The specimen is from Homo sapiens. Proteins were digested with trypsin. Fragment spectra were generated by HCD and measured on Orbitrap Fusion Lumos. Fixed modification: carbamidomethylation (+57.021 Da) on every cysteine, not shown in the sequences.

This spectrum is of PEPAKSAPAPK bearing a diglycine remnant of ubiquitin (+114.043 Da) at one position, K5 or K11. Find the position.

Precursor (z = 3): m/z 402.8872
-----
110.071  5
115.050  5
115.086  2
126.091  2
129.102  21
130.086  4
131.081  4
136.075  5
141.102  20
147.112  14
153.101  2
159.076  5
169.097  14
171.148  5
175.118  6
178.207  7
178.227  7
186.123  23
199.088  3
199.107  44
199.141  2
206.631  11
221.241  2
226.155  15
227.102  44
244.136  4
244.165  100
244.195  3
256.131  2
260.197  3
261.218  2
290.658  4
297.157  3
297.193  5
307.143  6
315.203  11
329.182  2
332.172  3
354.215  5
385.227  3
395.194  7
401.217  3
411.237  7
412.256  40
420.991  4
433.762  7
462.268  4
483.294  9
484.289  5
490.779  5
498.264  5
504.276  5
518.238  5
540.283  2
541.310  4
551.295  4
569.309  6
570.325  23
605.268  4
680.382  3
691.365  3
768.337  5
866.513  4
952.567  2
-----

A modification at K5 accounts for y2+ at 244.165, y4+ at 412.256 and y6+ at 570.325, whereas one at K11 does not. The modification lies on K5, hence PEPAK(+114.04)SAPAPK.

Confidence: near certain, 99%
Fragment assignments: 147.112: y1+ +K; 244.165: y2+ +P; 315.203: y3+ +A; 412.256: y4+ +P; 206.631: y4++; 483.294: y5+ +A; 570.325: y6+ +S; 490.779: y9++ +PAK(+114.04); 227.102: b2+ +PE; 395.194: b4+ +PA; 129.102: y1-H2O+; 130.086: y1-NH3+; 226.155: y2-H2O+; 297.193: y3-H2O+; 199.107: a2+; 131.081: internal-SA-CO; 141.102: internal-PA-CO; 159.076: internal-SA; 169.097: internal-PA; 256.131: internal-SAP; 401.217: internal-AK(+114.04)S; 411.237: internal-PAK(+114.04); 498.264: internal-PAK(+114.04)S; 569.309: internal-PAK(+114.04)SA